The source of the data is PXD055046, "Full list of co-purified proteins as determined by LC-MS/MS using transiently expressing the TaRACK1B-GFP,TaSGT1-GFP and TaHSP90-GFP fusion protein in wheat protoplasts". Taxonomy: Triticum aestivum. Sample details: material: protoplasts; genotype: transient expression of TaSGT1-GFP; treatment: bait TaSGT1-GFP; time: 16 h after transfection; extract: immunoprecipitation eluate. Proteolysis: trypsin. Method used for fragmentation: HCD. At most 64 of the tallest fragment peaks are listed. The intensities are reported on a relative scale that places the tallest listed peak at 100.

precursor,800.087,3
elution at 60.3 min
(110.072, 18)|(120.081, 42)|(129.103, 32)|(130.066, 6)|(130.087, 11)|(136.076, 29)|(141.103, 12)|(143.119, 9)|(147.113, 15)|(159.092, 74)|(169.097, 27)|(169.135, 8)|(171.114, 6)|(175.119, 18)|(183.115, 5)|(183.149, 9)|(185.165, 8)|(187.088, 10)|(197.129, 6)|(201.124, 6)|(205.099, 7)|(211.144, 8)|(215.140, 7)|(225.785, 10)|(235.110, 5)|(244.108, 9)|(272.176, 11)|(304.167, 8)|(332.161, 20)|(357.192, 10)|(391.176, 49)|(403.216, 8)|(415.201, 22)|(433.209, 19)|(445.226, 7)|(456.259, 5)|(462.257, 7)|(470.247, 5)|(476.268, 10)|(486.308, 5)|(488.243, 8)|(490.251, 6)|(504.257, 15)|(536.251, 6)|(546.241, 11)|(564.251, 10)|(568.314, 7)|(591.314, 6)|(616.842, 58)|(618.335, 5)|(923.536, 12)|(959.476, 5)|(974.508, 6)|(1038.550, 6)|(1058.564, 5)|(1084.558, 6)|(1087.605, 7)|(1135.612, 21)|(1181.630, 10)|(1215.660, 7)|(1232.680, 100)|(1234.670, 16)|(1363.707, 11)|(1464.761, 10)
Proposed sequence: FGWIVPAYTMPPDAQHVTVLR (low); alternatively FGWIVPAYTMPPNAEHVTVLR (low)
Different peptides fit this precursor.
Measured neutral mass: 2397.239 Da
Ions assigned, assuming the first:
(110.072, 18) = H immonium|(120.081, 42) = F immonium|(129.103, 32) = n/a|(130.066, 6) = n/a|(130.087, 11) = n/a|(136.076, 29) = Y immonium|(141.103, 12) = int PA-28|(143.119, 9) = n/a|(147.113, 15) = n/a|(159.092, 74) = W immonium|(169.097, 27) = int PA|(169.135, 8) = int VP-28|(171.114, 6) = n/a|(175.119, 18) = y1|(183.115, 5) = n/a|(183.149, 9) = n/a|(185.165, 8) = n/a|(187.088, 10) = b2-18|(197.129, 6) = int VP|(201.124, 6) = int VT|(205.099, 7) = b2|(211.144, 8) = n/a|(215.140, 7) = n/a|(225.785, 10) = n/a|(235.110, 5) = n/a|(244.108, 9) = int GW|(272.176, 11) = n/a|(304.167, 8) = n/a|(332.161, 20) = int PAY|(357.192, 10) = int GWI|(391.176, 49) = b3|(403.216, 8) = n/a|(415.201, 22) = n/a|(433.209, 19) = int PAYT|(445.226, 7) = n/a|(456.259, 5) = int GWIV|(462.257, 7) = n/a|(470.247, 5) = n/a|(476.268, 10) = a4|(486.308, 5) = n/a|(488.243, 8) = n/a|(490.251, 6) = n/a|(504.257, 15) = b4|(536.251, 6) = n/a|(546.241, 11) = n/a|(564.251, 10) = int PAYTM|(568.314, 7) = y10(2+)|(591.314, 6) = n/a|(616.842, 58) = y11(2+)|(618.335, 5) = n/a|(923.536, 12) = y8|(959.476, 5) = n/a|(974.508, 6) = n/a|(1038.550, 6) = y9|(1058.564, 5) = n/a|(1084.558, 6) = n/a|(1087.605, 7) = n/a|(1135.612, 21) = y10|(1181.630, 10) = n/a|(1215.660, 7) = y11-17|(1232.680, 100) = y11|(1234.670, 16) = n/a|(1363.707, 11) = y12|(1464.761, 10) = y13